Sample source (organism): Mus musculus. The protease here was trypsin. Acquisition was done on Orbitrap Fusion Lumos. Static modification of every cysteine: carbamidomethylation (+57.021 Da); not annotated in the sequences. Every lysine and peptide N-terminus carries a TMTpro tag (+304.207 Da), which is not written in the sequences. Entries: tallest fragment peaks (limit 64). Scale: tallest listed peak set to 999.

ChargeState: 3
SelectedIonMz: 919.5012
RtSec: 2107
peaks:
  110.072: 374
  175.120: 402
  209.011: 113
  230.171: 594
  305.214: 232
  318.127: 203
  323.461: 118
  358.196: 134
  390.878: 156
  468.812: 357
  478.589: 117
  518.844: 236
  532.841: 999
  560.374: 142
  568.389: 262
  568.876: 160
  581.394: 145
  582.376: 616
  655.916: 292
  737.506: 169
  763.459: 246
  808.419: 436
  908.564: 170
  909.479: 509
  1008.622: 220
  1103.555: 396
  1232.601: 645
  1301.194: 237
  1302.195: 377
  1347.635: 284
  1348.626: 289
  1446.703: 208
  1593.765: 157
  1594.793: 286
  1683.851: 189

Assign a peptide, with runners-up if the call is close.
KAQQVFVDEGHTVQFVCR [near certain, 99%]

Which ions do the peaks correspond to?
110.072 -> immonium H | 175.120 -> y1 | 318.127 -> y2-NH3 | 468.812 -> b3 2+ | 532.841 -> b4 2+ | 582.376 -> b5 2+ | 655.916 -> b6 2+ | 737.506 -> b1 | 808.419 -> y6 | 909.479 -> y7 | 1103.555 -> y9 | 1232.601 -> y10 | 1347.635 -> y11 | 1446.703 -> y12 | 1593.765 -> y13

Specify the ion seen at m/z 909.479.
m/z 909.479 is y7: the last 7 residues (TVQFVCR), charge 1+.